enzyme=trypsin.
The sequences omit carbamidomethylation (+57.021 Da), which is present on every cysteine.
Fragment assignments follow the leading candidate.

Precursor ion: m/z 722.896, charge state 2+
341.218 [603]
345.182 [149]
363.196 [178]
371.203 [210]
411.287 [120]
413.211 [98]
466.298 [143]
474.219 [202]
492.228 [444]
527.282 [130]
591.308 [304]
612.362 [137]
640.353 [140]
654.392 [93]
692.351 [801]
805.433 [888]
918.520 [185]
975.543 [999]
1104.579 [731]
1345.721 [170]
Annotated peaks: [(492.228, "y4"), (591.308, "y5 +V"), (692.351, "y6 +T"), (805.433, "y7 +I"), (918.520, "y8 +I"), (975.543, "y9 +G"), (1104.579, "y10 +E"), (1345.721, "y12 +GK[Propionyl]"), (341.218, "b3 +VGK[Propionyl]"), (527.282, "b5 +EG"), (345.182, "y3-H2O"), (474.219, "y4-H2O")]
Candidates:
* VGK[Propionyl]EGIITVEESK | 90%
Molecular formula: C63H109N15O23; Theoretical neutral mass: 1443.7821 Da; Bond coverage: 8 of 12; Stretches of unproven order: G2-K3, E10-K13